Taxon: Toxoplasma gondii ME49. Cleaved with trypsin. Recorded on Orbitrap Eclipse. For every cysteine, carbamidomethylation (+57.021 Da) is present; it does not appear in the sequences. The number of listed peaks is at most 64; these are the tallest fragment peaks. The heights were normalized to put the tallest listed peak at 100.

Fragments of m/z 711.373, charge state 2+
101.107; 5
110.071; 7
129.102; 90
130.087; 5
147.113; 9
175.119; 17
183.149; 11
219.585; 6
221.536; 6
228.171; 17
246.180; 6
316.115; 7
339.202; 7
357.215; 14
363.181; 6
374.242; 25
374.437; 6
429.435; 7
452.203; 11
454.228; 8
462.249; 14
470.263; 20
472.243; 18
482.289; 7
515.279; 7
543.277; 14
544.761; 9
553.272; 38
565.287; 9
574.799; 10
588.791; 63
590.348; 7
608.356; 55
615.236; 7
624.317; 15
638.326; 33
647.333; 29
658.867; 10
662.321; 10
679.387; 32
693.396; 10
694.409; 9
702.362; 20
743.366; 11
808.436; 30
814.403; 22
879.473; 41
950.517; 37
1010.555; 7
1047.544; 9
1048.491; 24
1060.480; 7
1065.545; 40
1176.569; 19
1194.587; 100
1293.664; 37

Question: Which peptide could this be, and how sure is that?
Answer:
* KVEDAAEAPHGAVK	99%

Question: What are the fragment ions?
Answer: {"1194.59": "y12+", "129.10": "y1-H2O+", "588.79": "b12++", "608.36": "y6+", "879.47": "y9+", "1065.55": "y11+", "553.27": "b11++", "950.52": "y10+", "1293.66": "y13+", "638.33": "b13++", "679.39": "y7+", "808.44": "y8+", "647.33": "y13++", "374.24": "y4+", "1048.49": "b10+", "814.40": "b8+", "702.36": "precursor-H2O++", "1176.57": "b12+", "472.24": "b4+", "228.17": "b2+", "462.25": "PHGAV internal", "543.28": "b5+", "357.22": "b3+", "743.37": "b7+", "1047.54": "y11-H2O+", "147.11": "y1+", "544.76": "b11-NH3++", "454.23": "b4-H2O+", "339.20": "b3-H2O+", "110.07": "imm. H", "316.12": "EDA internal", "246.18": "y2+", "363.18": "b7-H2O++", "130.09": "y1-NH3+", "101.11": "a1+"}

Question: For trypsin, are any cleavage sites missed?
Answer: It contains 1, located after K1.

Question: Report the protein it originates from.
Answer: Uncharacterized protein (TGME49_258090, S8GBZ2), residues 82 to 95.

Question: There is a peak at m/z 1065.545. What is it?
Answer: The peak at m/z 1065.545 belongs to y11+, i.e. the last 11 residues (DAAEAPHGAVK), charge 1+.